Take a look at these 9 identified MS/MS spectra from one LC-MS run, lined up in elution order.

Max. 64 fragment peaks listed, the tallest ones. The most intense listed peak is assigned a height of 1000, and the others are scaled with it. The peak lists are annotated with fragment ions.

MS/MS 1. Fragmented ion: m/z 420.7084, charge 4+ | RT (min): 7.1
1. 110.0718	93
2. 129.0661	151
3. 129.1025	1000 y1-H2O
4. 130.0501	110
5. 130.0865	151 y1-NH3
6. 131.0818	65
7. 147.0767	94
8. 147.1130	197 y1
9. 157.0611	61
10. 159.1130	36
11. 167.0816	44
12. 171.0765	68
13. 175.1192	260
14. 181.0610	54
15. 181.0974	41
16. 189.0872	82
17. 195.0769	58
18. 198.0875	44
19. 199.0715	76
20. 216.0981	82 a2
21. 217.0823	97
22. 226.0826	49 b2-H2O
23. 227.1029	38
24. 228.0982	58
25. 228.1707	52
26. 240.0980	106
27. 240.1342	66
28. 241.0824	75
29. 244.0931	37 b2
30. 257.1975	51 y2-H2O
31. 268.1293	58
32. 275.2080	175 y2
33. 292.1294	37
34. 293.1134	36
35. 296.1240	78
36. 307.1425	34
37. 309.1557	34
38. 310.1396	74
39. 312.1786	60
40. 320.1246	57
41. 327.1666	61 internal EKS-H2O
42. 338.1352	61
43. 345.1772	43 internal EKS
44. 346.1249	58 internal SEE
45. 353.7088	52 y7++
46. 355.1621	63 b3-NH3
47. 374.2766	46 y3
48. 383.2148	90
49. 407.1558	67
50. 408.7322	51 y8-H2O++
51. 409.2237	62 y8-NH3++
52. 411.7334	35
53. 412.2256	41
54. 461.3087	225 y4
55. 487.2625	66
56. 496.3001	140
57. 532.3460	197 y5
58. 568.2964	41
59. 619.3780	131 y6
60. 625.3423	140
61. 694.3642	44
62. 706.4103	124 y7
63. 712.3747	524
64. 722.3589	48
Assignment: NEKSEEEQSSASVKK
Certainty: confident
Competing matches: -

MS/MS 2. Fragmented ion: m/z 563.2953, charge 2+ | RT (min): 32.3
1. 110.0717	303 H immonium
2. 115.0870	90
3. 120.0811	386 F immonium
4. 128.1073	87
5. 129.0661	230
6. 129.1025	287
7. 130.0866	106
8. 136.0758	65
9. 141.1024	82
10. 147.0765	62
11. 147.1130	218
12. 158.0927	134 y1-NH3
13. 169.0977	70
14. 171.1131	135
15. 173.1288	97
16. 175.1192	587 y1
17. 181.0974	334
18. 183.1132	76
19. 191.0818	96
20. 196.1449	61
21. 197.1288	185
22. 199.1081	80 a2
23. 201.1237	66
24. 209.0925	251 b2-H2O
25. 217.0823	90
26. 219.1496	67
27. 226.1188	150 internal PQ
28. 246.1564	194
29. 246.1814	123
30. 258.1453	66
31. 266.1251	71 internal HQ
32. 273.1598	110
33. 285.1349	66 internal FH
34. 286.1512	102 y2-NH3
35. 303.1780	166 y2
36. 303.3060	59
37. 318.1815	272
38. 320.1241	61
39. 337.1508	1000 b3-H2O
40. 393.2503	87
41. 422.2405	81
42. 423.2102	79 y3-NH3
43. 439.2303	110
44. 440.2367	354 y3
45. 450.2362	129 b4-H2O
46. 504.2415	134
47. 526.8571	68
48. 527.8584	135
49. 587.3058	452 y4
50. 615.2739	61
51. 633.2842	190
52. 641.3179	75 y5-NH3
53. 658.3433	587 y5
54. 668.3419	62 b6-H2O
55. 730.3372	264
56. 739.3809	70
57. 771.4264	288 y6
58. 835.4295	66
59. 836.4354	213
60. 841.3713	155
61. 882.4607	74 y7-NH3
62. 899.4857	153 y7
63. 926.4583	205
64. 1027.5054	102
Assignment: EPQLAFHQR
Certainty: confident
Competing matches: -

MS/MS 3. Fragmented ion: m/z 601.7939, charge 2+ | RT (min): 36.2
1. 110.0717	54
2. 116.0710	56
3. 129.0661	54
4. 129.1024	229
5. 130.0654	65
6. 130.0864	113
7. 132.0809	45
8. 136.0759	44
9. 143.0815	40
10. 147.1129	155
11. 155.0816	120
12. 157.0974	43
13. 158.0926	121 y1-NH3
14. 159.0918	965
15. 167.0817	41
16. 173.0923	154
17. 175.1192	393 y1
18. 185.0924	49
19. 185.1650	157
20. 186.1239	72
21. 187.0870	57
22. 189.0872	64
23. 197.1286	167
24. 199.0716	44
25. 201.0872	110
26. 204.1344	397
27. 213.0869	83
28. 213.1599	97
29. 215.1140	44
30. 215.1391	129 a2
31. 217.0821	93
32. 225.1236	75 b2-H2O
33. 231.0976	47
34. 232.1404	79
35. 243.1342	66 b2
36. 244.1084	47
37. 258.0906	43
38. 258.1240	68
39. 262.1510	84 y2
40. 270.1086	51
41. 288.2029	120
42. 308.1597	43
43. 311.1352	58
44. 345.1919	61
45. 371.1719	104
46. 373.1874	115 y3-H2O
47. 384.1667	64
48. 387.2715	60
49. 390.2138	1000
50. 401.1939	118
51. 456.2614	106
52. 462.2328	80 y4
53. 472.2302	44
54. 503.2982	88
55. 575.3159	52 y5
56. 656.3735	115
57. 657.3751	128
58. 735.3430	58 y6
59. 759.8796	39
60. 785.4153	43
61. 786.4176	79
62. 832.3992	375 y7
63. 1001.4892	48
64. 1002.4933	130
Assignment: EIQPC(cam)LAESR
Certainty: probable
Competing matches: -

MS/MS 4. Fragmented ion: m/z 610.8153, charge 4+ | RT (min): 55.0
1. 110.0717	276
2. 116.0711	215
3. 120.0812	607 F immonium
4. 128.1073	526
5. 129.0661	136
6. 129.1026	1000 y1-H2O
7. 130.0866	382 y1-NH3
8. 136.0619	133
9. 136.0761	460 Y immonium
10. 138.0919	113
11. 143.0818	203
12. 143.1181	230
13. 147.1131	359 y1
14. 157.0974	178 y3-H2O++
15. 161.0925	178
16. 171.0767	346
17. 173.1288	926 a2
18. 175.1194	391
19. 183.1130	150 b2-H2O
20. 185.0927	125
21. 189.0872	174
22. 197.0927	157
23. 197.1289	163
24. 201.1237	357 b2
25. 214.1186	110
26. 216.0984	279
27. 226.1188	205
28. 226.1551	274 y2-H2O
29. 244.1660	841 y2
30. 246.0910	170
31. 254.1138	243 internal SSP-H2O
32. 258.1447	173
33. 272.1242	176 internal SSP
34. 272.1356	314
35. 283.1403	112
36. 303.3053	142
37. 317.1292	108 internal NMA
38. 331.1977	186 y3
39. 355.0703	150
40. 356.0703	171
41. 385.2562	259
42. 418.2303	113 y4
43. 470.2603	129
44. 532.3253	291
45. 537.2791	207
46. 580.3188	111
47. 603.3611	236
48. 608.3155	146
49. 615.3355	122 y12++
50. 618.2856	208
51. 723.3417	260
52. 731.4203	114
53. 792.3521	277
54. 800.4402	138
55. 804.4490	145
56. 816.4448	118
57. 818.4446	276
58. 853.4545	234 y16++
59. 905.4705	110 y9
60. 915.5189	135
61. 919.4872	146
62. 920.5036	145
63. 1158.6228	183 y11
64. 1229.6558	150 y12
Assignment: VTSTTNMAYNKAPRPFGSVSSPK
Certainty: probable
Competing matches: -

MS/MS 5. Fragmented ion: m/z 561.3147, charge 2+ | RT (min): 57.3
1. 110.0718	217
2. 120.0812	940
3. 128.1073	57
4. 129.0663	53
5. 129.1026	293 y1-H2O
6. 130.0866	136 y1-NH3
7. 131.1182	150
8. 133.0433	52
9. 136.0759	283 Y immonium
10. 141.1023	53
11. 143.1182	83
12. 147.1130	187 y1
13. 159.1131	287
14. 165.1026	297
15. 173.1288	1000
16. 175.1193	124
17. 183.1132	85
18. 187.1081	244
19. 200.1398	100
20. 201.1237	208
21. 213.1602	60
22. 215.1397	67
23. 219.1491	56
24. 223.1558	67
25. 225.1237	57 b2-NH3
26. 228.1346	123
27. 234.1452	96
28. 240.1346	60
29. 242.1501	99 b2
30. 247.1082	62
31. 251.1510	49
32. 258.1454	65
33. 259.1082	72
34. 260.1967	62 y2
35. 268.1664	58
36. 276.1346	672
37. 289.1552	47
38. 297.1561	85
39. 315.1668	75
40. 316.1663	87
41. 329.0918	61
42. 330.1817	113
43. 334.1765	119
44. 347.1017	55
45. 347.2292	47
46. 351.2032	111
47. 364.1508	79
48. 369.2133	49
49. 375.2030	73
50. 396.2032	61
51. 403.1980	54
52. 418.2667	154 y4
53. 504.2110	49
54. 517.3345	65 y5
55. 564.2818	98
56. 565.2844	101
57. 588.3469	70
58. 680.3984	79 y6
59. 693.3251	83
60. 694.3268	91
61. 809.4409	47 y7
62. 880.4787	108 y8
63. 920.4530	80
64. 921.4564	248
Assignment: IQAEYVSALK
Certainty: probable
Competing matches: -

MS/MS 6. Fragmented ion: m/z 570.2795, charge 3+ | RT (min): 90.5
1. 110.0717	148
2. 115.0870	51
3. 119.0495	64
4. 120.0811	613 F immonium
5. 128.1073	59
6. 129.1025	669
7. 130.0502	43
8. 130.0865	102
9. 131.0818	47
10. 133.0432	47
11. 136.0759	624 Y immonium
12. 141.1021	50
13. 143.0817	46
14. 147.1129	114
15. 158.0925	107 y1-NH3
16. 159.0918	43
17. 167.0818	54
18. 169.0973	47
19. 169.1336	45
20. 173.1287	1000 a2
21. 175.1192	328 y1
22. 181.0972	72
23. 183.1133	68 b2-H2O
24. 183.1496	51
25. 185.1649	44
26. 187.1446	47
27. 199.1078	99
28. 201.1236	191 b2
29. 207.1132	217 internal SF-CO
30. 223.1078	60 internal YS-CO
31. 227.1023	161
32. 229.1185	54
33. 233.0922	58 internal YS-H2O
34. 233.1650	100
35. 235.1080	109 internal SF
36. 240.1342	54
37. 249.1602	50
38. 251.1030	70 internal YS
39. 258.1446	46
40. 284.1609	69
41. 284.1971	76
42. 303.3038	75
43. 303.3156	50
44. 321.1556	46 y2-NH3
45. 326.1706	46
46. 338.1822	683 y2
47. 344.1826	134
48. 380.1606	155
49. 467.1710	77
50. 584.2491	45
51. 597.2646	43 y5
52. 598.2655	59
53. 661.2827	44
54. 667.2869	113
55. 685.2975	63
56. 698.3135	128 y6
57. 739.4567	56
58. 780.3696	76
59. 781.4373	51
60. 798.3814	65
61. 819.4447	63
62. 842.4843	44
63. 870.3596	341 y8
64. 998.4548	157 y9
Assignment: SLYSFIKGDTSGDYR
Certainty: confident
Competing matches: -

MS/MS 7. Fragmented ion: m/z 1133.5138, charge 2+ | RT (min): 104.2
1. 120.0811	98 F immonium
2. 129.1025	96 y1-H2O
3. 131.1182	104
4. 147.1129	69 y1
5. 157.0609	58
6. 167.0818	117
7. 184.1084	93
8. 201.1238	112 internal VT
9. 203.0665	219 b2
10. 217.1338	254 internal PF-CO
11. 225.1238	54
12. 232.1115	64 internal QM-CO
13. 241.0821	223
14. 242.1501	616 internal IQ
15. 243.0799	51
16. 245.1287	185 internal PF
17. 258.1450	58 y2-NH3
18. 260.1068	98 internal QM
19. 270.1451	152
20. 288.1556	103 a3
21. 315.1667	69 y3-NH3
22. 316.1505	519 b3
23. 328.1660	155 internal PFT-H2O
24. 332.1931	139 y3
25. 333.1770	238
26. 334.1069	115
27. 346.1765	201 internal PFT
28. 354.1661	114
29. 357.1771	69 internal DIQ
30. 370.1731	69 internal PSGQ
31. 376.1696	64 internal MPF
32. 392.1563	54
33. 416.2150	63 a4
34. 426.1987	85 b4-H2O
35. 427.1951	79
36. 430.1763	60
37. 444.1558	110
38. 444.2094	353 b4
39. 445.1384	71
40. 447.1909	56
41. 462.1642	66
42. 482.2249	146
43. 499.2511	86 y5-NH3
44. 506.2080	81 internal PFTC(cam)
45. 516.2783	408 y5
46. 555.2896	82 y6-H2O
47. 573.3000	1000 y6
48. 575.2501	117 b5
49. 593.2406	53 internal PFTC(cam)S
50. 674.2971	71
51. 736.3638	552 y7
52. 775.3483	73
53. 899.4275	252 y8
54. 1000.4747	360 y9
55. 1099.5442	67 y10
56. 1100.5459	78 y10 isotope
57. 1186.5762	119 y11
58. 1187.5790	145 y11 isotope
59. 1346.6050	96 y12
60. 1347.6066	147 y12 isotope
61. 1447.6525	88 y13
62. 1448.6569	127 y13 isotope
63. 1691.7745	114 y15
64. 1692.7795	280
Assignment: SDIQMPFTC(cam)SVTYYGPSGQK
Certainty: confident
Competing matches: -

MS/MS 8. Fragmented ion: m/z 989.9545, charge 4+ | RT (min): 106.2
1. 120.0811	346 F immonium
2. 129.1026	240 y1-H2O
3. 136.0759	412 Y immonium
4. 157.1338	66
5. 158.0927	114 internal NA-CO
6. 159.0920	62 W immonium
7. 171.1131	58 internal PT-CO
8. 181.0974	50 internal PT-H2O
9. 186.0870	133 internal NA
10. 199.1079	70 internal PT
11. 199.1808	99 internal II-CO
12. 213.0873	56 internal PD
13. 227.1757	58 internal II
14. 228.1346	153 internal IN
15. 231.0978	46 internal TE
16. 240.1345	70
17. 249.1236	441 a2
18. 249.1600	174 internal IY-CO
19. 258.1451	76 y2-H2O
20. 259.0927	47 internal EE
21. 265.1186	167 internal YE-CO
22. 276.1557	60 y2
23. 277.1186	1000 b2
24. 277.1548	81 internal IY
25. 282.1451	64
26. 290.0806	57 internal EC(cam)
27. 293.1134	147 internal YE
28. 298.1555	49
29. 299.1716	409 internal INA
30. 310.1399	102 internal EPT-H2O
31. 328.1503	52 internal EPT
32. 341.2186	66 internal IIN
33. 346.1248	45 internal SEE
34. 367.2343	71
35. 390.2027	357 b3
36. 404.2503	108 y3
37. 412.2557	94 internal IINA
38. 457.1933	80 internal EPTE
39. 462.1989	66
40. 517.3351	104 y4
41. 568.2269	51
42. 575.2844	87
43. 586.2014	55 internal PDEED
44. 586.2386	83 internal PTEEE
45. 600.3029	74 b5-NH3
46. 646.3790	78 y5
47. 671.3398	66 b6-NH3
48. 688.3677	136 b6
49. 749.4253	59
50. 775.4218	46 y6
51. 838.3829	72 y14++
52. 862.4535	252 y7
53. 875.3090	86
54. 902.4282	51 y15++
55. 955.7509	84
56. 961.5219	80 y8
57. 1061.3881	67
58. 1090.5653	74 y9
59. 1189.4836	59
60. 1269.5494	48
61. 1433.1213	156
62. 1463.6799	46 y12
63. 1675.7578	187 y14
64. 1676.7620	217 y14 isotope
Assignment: FEIINAIYEPTEEEC(cam)EWKPDEEDEVSEELKEK
Certainty: probable
Competing matches: -

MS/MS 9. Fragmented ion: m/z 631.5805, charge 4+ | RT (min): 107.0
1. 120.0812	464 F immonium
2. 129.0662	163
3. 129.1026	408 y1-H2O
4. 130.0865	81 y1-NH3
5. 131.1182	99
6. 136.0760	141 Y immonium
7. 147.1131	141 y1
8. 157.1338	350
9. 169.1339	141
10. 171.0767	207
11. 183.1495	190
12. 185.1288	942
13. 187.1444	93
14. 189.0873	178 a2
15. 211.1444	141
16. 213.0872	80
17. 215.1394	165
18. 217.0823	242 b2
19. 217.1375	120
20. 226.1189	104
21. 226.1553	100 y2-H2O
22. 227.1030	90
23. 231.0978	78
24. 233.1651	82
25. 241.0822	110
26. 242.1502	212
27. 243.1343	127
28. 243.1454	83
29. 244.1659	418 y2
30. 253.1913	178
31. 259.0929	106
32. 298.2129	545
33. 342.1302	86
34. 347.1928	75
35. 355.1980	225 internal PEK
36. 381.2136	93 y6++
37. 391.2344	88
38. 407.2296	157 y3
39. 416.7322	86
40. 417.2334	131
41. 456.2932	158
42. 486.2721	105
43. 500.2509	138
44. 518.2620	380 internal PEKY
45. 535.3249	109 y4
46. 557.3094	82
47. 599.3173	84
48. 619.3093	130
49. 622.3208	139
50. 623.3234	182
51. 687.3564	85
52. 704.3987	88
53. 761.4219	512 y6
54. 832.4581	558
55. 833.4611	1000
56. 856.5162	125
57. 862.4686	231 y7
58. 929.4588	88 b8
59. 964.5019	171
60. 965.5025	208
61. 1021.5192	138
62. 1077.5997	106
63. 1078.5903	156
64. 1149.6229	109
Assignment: TDVNKIEEFLEETLTPEKYPK
Certainty: probable
Competing matches: -
Apparently also in the isolation window: IALMPLFQAEK/2 at m/z 630.86, with b2 (185.1288); b3 (298.2129); y3 (347.1928); y5 (622.3208); y7 (832.4581)

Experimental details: The sample was obtained from Mus musculus. Conditions of this sample: strain: C57BL/6J; material: isolated lung alveolar type 2 cells; genotype: Sftpc I73T knock-in (I73T/CreERT). Protein digestion was performed with trypsin. For these measurements the instrument was Q Exactive HF and fragmentation was done by HCD.